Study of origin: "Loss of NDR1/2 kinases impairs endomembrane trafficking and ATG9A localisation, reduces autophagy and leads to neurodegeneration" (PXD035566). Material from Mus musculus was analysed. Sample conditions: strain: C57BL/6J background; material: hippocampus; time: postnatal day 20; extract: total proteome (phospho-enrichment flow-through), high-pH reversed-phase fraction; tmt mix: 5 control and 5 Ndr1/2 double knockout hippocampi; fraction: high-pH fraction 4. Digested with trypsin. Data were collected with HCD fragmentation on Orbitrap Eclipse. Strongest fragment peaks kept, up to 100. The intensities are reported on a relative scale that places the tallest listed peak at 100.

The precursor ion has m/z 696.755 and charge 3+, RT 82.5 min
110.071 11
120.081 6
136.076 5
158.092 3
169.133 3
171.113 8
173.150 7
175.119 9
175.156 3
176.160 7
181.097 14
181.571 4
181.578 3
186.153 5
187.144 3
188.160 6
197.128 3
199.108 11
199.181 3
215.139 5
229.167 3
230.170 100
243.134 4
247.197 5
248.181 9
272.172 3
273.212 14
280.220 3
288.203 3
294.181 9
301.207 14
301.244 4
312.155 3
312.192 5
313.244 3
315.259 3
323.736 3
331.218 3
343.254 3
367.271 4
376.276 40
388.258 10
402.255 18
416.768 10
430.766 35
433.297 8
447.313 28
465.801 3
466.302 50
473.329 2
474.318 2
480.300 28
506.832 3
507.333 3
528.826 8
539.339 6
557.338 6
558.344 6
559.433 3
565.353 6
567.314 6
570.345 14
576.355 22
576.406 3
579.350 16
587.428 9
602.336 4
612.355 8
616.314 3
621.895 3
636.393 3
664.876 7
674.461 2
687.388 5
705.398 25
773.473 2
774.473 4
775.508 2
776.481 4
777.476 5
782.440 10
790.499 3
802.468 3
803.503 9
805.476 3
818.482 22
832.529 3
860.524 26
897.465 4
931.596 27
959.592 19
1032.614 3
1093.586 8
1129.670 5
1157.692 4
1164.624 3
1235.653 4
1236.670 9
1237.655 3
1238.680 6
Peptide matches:
1) [+229.1629]-K[+229.1629]SEGVPTILEEAK[+229.1629], 99%
Modifications: a TMT 6/10/11-plex tag on the N-terminus, a TMT 6/10/11-plex tag on K1 and a TMT 6/10/11-plex tag on K13
Monoisotopic mass: 2087.2447 Da
Explained intensity: 54%
Bonds covered: 12 of 12
Observed mass: 2087.243 Da
Order not fixed by the main ion series: none
Peak assignments: [(230.170, "cleaved tag"), (294.181, "internal-PTI-H2O"), (312.192, "internal-PTI"), (376.276, "y1"), (402.255, "b3^2"), (430.766, "b4^2"), (447.313, "y2"), (480.300, "b5^2"), (528.826, "b6^2"), (558.344, "y3-H2O"), (559.433, "a1"), (570.345, "b7-H2O^2"), (576.355, "y3"), (579.350, "b7^2"), (587.428, "b1"), (674.461, "b2"), (687.388, "y4-H2O"), (705.398, "y4"), (775.508, "a3"), (803.503, "b3"), (818.482, "y5"), (832.529, "a4"), (860.524, "b4"), (931.596, "a5"), (959.592, "b5"), (1032.614, "y7"), (1129.670, "y8"), (1157.692, "b7")]
Apparently also in the isolation window: [+229.1629]-APVDGWYK[+229.1629]/2 at m/z 697.40, with y2 539.339, b4 612.355, y4 782.440, y5 897.465, y7 1093.586